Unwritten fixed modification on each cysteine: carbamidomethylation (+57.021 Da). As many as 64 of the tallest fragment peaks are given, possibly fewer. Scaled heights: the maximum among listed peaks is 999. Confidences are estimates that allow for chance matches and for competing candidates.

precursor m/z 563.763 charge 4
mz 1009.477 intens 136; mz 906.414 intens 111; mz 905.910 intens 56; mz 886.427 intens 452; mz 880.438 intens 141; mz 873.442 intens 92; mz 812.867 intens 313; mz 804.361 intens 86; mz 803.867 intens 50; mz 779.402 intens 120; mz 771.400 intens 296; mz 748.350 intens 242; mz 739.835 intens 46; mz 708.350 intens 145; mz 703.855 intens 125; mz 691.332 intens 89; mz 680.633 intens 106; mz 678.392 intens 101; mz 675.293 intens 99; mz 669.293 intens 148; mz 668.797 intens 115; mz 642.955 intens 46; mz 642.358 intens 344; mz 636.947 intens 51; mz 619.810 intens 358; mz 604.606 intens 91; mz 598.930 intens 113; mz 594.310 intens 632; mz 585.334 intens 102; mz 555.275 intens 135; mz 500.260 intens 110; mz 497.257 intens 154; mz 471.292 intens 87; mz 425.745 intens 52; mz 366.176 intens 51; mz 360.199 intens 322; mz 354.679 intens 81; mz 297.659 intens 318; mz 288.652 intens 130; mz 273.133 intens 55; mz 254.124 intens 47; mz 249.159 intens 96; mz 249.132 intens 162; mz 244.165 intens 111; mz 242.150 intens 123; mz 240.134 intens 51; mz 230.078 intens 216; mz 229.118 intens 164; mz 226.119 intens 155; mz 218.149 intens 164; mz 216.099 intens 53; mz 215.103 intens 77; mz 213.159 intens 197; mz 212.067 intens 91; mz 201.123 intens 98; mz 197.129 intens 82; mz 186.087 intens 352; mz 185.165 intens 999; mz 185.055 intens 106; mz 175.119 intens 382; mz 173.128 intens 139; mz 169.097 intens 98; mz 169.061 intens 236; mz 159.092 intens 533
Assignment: IVDNWEDNEKETANPHGQR
Match probability: 99%
Formula: C94H142N30O35 | Explained intensity: 54% | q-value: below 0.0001 | Neutral mass: 2251.023 Da | Order taken from the database: I1-V2, D3-N4, D7-K10, T12-A13, G17-Q18
Ion assignments: W immonium 159.092, y(1) 175.119, a(2) 185.165, AN internal 186.087, b(2) 213.159, VD internal 215.103, DN internal 230.078, y(4)^2 249.132, y(5)^2 297.659, y(6)^2 354.679, y(3) 360.199, y(4) 497.257, y(5) 594.310, y(17)^3 680.633, y(6)-17 691.332, y(6) 708.350, y(13)-17^2 739.835, y(13)^2 748.350, y(14)-18^2 803.867, y(14)-17^2 804.361, y(14)^2 812.867, y(8) 880.438, y(15)^2 905.910, y(15)^2+i 906.414, y(9) 1009.477
Probably mixed in: GALDEGNGPVAK, charge 2, m/z 564.29; its peaks: y(2) 218.149, b(3) 242.150, y(5) 471.292, y(6) 585.334, y(7) 642.358, y(8) 771.400, y(9) 886.427

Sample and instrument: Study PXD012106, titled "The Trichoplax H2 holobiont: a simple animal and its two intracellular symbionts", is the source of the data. Sample origin: Trichoplax sp. H2. Metaproteomics of whole Trichoplax H2 animals hosting two intracellular bacterial symbionts. Pooled samples of 10 or 30 individuals were analysed to characterise symbiont physiology. No experimental contrast between conditions is designed. Sample details: material: whole animals. Proteins were proteolysed with trypsin. Tandem mass spectra were obtained on Q Exactive by means of HCD fragmentation.